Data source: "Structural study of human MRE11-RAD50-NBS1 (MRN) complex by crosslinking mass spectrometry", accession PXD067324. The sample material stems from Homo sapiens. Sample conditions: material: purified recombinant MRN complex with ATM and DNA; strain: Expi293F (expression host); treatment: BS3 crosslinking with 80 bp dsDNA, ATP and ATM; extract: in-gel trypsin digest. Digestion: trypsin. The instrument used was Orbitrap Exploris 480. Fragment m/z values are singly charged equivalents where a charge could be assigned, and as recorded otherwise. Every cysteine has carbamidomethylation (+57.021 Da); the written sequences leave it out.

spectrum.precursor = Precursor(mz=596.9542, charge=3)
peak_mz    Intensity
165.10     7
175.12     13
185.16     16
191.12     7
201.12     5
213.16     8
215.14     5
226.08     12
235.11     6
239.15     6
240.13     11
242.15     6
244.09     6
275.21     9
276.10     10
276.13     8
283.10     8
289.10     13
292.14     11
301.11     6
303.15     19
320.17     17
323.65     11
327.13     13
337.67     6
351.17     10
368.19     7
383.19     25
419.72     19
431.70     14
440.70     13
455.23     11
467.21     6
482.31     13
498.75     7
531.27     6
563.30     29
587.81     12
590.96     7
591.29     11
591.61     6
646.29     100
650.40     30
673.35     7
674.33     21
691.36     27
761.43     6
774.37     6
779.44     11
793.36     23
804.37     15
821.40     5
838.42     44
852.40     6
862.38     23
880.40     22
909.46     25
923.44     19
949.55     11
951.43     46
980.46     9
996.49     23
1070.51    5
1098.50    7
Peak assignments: 275.21 y2; 563.30 y4; 691.36 y5; 838.42 y6; 419.72 y6²⁺; 909.46 y7; 455.23 y7²⁺; 996.49 y8; 498.75 y8²⁺; 320.17 b2; 531.27 b4; 646.29 b5; 323.65 b5²⁺; 793.36 b6; 880.40 b7; 440.70 b7²⁺; 951.43 b8; 1098.50 b9; 674.33 y5-NH3; 337.67 y5-NH3²⁺; 821.40 y6-NH3; 303.15 b2-NH3; 862.38 b7-H2O; 431.70 b7-H2O²⁺; 467.21 b8-H2O²⁺; 852.40 a7; 923.44 a8; 1070.51 a9; 590.96 p-H2O³⁺; 235.11 internal-FS; 276.13 internal-FQ; 289.10 internal-QC; 327.13 internal-PND; 591.29 p-H2O³⁺ iso1
Proposed peptide: YRPNDFSAFQCQKK
Estimated confidence: high, 99%
PTMs: only the fixed ones
Monoisotopic mass: 1787.8413 Da
Precursor mass error: -0.3 ppm
Intensity explained: 67%
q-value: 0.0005
Protein match: Serine-protein kinase ATM (ATM, Q13315)
Location: 2791-2804
Organism: Homo sapiens
Observed mass: 1787.841 Da
Residues the ladder does not order: Y1-R2, P3-N4, C11-Q12